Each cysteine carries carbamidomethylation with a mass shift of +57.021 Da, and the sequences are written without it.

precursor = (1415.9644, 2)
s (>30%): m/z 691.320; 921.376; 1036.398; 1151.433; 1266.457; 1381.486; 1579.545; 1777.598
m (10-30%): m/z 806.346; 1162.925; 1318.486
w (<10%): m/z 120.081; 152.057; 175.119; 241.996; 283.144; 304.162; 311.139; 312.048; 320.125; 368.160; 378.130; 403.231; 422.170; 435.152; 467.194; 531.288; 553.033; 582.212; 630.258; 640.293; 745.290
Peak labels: 175.12 = y1 +R; 304.16 = y2 +E; 403.23 = y3 +V; 531.29 = y4 +Q; 691.32 = y5 +C; 806.35 = y6 +D; 921.38 = y7 +D; 1036.40 = y8 +D; 1151.43 = y9 +D; 1266.46 = y10 +D; 1381.49 = y11 +D; 311.14 = b2 +YF; 368.16 = b3 +G; 630.26 = b5 +FD; 745.29 = b6 +D; 1579.55 = y13-H3PO4; 283.14 = a2; 320.13 = GFD internal; 378.13 = FDD internal; 435.15 = GFDD internal; 467.19 = FGFD internal; 120.08 = F immonium
Candidates:
1. YFGFDDLS[Phospho]ES[Phospho]EDDDDDDCQVER | 0.99
Monoisotopic mass: 2829.9150 Da
Explained intensity: 72%
Precursor neutral mass: 2829.914 Da
Order not fixed by the main ion series: Y1-F2, F4-D5, L7-E11

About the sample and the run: Organism of origin: Mus musculus. The study asks how beta3-integrin on mural cells (pericytes) controls paracrine crosstalk with tumor cells. Phosphoproteomes were compared between wild-type and beta3-integrin-null pericytes, and between B16F0 melanoma cells treated for 24 hours with conditioned medium from wild-type or beta3-integrin-null pericytes. Lysis in 8 M urea, dilution to 2 M with HEPES, trypsin digestion, Oasis-HLB desalting, TiO2 phosphopeptide enrichment; LC-MS/MS on Q Exactive Plus. Conditions of this sample: extract: TiO2 phosphopeptide enrichment. The proteins had been digested by trypsin. The mass spectrometer used for acquisition was Q Exactive Plus.